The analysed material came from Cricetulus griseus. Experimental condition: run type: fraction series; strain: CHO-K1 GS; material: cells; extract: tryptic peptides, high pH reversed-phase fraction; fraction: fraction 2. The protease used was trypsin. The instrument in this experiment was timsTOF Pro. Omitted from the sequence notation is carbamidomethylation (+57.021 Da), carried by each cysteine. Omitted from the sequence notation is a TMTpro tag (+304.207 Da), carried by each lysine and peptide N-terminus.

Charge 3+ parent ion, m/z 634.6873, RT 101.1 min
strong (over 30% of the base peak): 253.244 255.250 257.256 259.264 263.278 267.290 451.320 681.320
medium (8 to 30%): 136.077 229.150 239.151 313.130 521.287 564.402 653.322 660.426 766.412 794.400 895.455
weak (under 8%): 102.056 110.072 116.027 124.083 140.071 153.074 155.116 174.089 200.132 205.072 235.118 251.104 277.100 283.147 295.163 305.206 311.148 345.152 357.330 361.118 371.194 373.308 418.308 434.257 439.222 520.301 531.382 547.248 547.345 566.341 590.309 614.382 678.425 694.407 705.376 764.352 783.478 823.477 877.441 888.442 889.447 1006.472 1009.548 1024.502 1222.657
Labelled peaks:
451.320,y1
564.402,y2
521.287,b2
681.320,b3
794.400,b4
895.455,b5
1024.502,b6
877.441,b5-H2O
1006.472,b6-H2O
653.322,a3
766.412,a4
102.056,Imm-E
Peptide call: SECLTESNLIK [very high]
Formula: C69[13C]14H142N16[15N]4O27S
Monoisotopic mass: 1901.0425 Da
Mass error: -1.3 ppm
Explained intensity: 19%
Bond coverage: 7 of 10
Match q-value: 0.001
Protein: Protein-glutamine gamma-glutamyltransferase 2 (Tgm2, G3GXZ0)
Protein positions: 551-561
Protein's organism: Cricetulus griseus
Measured neutral mass: 1901.040 Da